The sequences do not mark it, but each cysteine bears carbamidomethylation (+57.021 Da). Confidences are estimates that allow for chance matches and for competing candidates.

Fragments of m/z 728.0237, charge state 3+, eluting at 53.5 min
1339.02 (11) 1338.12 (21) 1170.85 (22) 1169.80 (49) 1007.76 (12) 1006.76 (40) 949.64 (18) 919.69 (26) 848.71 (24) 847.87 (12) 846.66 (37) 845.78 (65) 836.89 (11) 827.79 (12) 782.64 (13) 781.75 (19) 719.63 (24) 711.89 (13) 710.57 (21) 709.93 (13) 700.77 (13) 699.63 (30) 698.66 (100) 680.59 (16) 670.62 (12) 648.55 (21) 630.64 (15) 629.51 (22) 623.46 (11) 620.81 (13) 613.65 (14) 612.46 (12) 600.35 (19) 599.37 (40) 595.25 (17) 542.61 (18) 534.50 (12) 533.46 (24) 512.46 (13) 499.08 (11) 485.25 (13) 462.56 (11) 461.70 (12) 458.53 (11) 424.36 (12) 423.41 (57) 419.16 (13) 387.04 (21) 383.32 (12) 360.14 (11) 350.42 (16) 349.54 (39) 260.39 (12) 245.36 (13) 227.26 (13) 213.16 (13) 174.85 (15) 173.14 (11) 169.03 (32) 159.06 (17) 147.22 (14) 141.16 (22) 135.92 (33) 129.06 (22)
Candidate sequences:
1. HSGFLGVM(+15.99)PAYSAAEDALTTK (prob. 0.99)
Formula: C96H148N24O32S
Calculated mass: 2181.0412 Da
Intensity explained: 50%
Cleavages seen: 12 of 20
Annotation:
1339.02 (11)(n/a) 1338.12 (21)(n/a) 1170.85 (22)(y11 iso1) 1169.80 (49)(y11) 1007.76 (12)(y10 iso1) 1006.76 (40)(y10) 949.64 (18)(n/a) 919.69 (26)(y9) 848.71 (24)(y8) 847.87 (12)(n/a) 846.66 (37)(b8 iso1) 845.78 (65)(b8) 836.89 (11)(n/a) 827.79 (12)(n/a) 782.64 (13)(n/a) 781.75 (19)(n/a) 719.63 (24)(n/a) 711.89 (13)(n/a) 710.57 (21)(n/a) 709.93 (13)(n/a) 700.77 (13)(n/a) 699.63 (30)(b7 iso1) 698.66 (100)(b7) 680.59 (16)(b7-H2O) 670.62 (12)(a7) 648.55 (21)(y6) 630.64 (15)(n/a) 629.51 (22)(n/a) 623.46 (11)(n/a) 620.81 (13)(n/a) 613.65 (14)(n/a) 612.46 (12)(n/a) 600.35 (19)(b6 iso1) 599.37 (40)(b6) 595.25 (17)(n/a) 542.61 (18)(b5) 534.50 (12)(n/a) 533.46 (24)(y5) 512.46 (13)(n/a) 499.08 (11)(n/a) 485.25 (13)(n/a) 462.56 (11)(n/a) 461.70 (12)(n/a) 458.53 (11)(n/a) 424.36 (12)(n/a) 423.41 (57)(b8++) 419.16 (13)(n/a) 387.04 (21)(n/a) 383.32 (12)(n/a) 360.14 (11)(n/a) 350.42 (16)(n/a) 349.54 (39)(y3) 260.39 (12)(n/a) 245.36 (13)(n/a) 227.26 (13)(n/a) 213.16 (13)(n/a) 174.85 (15)(n/a) 173.14 (11)(n/a) 169.03 (32)(n/a) 159.06 (17)(n/a) 147.22 (14)(y1) 141.16 (22)(n/a) 135.92 (33)(n/a) 129.06 (22)(n/a)

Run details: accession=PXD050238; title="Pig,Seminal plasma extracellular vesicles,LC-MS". Species sampled: Sus scrofa domesticus. Proteomics of seminal plasma extracellular vesicles from boars with extremely high or low sperm motility, to find protein biomarkers related to sperm motility. Twelve boars were studied, six per motility group. Sample conditions: strain: Yorkshire; material: seminal plasma extracellular vesicles; extract: ultracentrifugation-isolated vesicles, urea lysis, FASP trypsin digest. Digest: trypsin. Data were collected with HCD fragmentation on Orbitrap Fusion. The fragment scans are low resolution (about ±0.5 m/z).